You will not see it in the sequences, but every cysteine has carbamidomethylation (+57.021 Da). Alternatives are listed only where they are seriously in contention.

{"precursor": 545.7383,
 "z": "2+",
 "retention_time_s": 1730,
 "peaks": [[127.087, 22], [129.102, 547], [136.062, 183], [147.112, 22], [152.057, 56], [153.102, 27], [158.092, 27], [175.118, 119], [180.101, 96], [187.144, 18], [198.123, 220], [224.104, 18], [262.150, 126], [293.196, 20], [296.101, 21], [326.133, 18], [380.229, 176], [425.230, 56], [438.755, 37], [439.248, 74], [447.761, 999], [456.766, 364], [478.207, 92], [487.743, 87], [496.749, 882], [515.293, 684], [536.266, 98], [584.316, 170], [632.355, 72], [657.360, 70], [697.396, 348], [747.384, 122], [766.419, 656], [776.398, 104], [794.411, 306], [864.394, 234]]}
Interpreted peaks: 175.118 (y1 +R) | 262.150 (y2 +S) | 515.293 (y5 +PGV) | 296.101 (b2 +KS[+79.9663]) | 158.092 (y1-17) | 584.316 (y6-98) | 697.396 (y7-98) | 864.394 (y8-98) | 198.123 (b2-98) | 478.207 (b4-98) | 496.749 (precursor-98^2+)
Proposed peptide: KS[+79.9663]LS[+79.9663]PGVSR
Confidence in the match: near certain, 99%
Modified residues: phosphorylation on S2 and phosphorylation on S4; Calculated mass: 1089.4621 Da; Matched intensity: 41%; Bond coverage: 4 of 8; Protein: Apoptotic chromatin condensation inducer in the nucleus (ACIN1, Q9UKV3); Residues: 654-662; Precursor neutral mass: 1089.462 Da

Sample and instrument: The analysed material came from Homo sapiens. Cleavage enzyme: trypsin. Analysis was carried out on Q Exactive Plus.